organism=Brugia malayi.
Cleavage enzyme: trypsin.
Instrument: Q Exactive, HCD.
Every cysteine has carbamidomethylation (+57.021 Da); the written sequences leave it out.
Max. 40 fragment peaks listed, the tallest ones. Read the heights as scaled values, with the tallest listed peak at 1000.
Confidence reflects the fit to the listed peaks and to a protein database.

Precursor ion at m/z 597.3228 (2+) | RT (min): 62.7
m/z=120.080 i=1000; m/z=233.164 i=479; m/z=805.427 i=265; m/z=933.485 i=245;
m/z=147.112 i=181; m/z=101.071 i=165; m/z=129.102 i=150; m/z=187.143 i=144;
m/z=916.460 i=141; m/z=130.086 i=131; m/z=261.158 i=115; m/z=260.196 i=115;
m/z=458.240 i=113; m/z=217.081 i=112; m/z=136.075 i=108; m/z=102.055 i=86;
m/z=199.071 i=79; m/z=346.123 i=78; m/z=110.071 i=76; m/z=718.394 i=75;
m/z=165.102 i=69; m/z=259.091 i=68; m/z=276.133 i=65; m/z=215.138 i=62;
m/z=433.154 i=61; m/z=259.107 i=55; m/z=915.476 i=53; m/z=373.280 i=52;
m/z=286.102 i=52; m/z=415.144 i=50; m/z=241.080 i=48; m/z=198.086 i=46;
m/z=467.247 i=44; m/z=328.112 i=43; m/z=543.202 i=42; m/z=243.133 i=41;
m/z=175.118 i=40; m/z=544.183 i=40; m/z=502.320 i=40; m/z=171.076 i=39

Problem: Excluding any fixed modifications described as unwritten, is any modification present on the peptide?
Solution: None.

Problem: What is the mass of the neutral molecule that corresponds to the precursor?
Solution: M = (m/z − 1.00728) × 2 = 1192.631 Da.

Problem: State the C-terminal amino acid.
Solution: It is lysine (K).

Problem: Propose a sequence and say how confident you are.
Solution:
1. LFQSSEELLK - high

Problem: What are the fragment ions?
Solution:
y1 +K 147.112
y2 +L 260.196
y3 +L 373.280
y4 +E 502.320
y6 +SE 718.394
y7 +S 805.427
y8 +Q 933.485
y8^2+ 467.247
b2 +LF 261.158
y1-H2O 129.102
y1-NH3 130.086
y8-H2O 915.476
y8-NH3 916.460
b4-H2O 458.240
a2 233.164
int SE-H2O 199.071
int EL-CO 215.138
int SE 217.081
int EE-H2O 241.080
int EL 243.133
int EE 259.091
int FQ 276.133
int SEE-H2O 328.112
int SEE 346.123
int SSEE 433.154
imm. Q 101.071
imm. E 102.055
imm. F 120.080

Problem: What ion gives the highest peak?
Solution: The ion at m/z 120.080 is imm. F, corresponding to the immonium ion of phenylalanine.